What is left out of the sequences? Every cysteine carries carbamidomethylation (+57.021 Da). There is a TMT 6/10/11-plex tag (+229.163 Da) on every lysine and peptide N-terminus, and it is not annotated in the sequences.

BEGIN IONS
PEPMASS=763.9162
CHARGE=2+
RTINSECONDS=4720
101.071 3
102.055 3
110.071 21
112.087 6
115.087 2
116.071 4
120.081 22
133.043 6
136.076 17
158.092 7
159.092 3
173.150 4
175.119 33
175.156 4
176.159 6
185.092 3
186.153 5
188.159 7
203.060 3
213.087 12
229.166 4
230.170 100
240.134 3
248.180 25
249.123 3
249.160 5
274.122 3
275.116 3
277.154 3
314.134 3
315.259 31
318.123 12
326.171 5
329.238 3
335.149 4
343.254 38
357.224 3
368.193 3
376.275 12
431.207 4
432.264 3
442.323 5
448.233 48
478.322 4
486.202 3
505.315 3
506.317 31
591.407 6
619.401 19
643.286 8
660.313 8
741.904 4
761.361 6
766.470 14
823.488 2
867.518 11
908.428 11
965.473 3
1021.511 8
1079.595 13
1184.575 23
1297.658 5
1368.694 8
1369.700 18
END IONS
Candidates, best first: {"IYIFTPDLCR": "99%"}
Mods: only the fixed ones | Chemical formula: C68[13C]4H112N15[15N]O18S | Calculated monoisotopic mass: 1525.8166 Da | Mass error: +0.8 ppm | Intensity explained: 75% | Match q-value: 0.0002 | Precursor neutral mass: 1525.818 Da
Assignments:
imm(R-NH3)	112.087
imm(F)	120.081
imm(C(cam))	133.043
imm(Y)	136.076
y1-NH3	158.092
y1	175.119
PD-CO internal	185.092
PD internal	213.087
tag ion	230.170
FT internal	249.123
YI-CO internal	249.160
LC internal	274.122
YI internal	277.154
TPD internal	314.134
a1	315.259
y2-NH3	318.123
PDL internal	326.171
y2	335.149
b1	343.254
y3-NH3	431.207
y3	448.233
a2	478.322
PDLC internal	486.202
b2	506.317
a3	591.407
b3	619.401
y5-NH3	643.286
y5	660.313
y6	761.361
b4	766.470
b5	867.518
y7	908.428
y8	1021.511
b7	1079.595
y9	1184.575

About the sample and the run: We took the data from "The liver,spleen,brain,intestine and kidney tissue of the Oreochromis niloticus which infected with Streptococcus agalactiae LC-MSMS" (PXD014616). Species: Oreochromis niloticus niloticus. Conditions of this sample: fraction: 10. Proteins were subjected to digestion with trypsin. How were the spectra acquired? On Q Exactive, using HCD.